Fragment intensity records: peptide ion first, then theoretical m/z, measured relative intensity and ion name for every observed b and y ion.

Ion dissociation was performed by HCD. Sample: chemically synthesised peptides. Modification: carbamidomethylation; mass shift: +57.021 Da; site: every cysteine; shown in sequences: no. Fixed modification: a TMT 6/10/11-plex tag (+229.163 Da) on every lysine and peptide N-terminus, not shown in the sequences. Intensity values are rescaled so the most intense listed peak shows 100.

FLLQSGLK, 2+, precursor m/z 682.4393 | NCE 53
376.28 20 y1+
377.24 100 b1+
489.36 5 y2+
490.32 37 b2+
546.38 4 y3+
603.41 9 b3+
633.41 5 y4+
731.47 4 b4+
761.47 1 y5+

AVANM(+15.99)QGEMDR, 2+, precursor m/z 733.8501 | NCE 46
175.12 100 y1+
290.15 8 y2+
301.21 78 b1+
400.28 48 b2+
421.19 18 y3+
471.31 37 b3+
550.23 3 y4+
585.36 48 b4+
607.25 8 y5+
735.31 7 y6+

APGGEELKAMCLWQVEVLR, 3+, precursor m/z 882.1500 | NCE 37
175.12 36 y1+
288.20 6 y2+
301.21 100 b1+
387.27 19 y3+
398.26 2 b2+
455.28 2 b3+
512.30 3 b4+
516.31 9 y4+
615.38 8 y5+
620.87 29 b8++
641.35 9 b5+
656.39 18 b9++
721.91 14 b10++
743.44 9 y6+
770.39 12 b6+
801.92 19 b11++
858.46 23 b12++
883.47 4 b7+
929.52 14 y7+
938.03 14 y13++
951.50 10 b13++
1002.55 7 y14++
1015.53 10 b14++
1042.60 6 y8+
1065.07 5 b15++
1095.58 5 y16++
1124.09 6 y17++
1129.59 9 b16++
1172.62 58 y18++
1202.64 11 y9+
1235.67 4 b18++
1333.68 8 y10+
1404.71 10 y11+

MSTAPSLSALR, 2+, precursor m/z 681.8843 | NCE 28
175.12 100 y1+
359.24 5 y3+
361.21 81 b1+
446.27 7 y4+
448.24 30 b2+
549.29 34 b3+
620.33 98 b4+
743.44 71 y7+
804.41 14 b6+
814.48 24 y8+
915.53 23 y9+
917.50 17 b7+
1002.56 65 y10+
1004.53 11 b8+
1075.57 25 b9+
1188.65 34 b10+

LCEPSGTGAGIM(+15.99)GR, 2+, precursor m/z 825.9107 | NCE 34
175.12 14 y1+
232.14 14 y2+
343.25 62 b1+
503.28 41 b2+
510.25 3 y11++
549.28 3 y5+
632.33 100 b3+
677.34 3 y7+
729.38 7 b4+
816.41 14 b5+
873.43 7 b6+
922.44 3 y10+
974.48 7 b7+
1019.49 24 y11+
1031.50 7 b8+
1102.54 10 b9+
1159.56 21 b10+
1272.65 10 b11+
1308.57 7 y13+

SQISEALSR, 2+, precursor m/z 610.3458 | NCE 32
175.12 96 y1+
262.15 12 y2+
317.20 40 b1+
375.24 7 y3+
388.22 3 y7++
445.26 44 b2+
446.27 99 y4+
558.34 44 b3+
575.31 9 y5+
645.38 24 b4+
662.35 39 y6+
774.42 98 b5+
775.43 51 y7+
845.46 100 b6+
903.49 31 y8+
958.54 51 b7+
1045.57 37 b8+

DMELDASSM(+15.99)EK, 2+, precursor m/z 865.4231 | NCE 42
345.20 99 b1+
376.28 44 y1+
476.24 39 b2+
505.32 19 y2+
605.28 73 b3+
718.36 18 b4+
833.39 100 b5+
904.43 21 b6+
991.46 11 b7+
1078.49 4 b8+